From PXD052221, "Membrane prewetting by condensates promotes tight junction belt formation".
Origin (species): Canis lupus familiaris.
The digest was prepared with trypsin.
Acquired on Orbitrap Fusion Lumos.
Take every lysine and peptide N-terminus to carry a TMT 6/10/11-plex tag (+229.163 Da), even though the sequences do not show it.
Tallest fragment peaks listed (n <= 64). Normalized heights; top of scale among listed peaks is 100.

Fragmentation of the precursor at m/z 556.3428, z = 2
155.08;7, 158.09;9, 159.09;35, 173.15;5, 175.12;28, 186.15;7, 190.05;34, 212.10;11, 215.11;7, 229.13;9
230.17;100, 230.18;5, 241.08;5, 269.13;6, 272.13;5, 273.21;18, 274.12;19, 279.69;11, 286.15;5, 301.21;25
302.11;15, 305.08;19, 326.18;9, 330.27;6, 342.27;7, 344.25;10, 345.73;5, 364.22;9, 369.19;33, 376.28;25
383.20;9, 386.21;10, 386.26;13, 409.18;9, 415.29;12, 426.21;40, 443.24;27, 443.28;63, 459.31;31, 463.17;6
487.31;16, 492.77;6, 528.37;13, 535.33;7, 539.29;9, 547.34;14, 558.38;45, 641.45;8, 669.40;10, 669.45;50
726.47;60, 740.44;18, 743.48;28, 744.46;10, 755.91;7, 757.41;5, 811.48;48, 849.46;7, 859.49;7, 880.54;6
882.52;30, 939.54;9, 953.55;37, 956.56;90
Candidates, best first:
#1 AAALLGPGGR, high, 99%
Mods: only the fixed ones; Molecular formula: C46[13C]4H87N14[15N]O13; Monoisotopic mass: 1110.6712 Da; Precursor error: -0.2 ppm; Explained intensity: 51%; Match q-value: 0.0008; Precursor neutral mass: 1110.671 Da; Residues the ladder does not order: P7-G8
Ions assigned: internal-GP (155.08) | y1-NH3 (158.09) | y1 (175.12) | internal-GPG (212.10) | y2-NH3 (215.11) | intact tag (230.17) | internal-GPGG (269.13) | y3-NH3 (272.13) | a1 (273.21) | b1 (301.21) | a2 (344.25) | y4-NH3 (369.19) | y4 (386.21) | a3 (415.29) | y5-NH3 (426.21) | y5 (443.24) | b3 (443.28) | y6-NH3 (539.29) | prec-H2O(2+) (547.34) | a5 (641.45) | y7 (669.40) | b5 (669.45) | b6 (726.47) | y8 (740.44) | y9 (811.48) | b8 (880.54)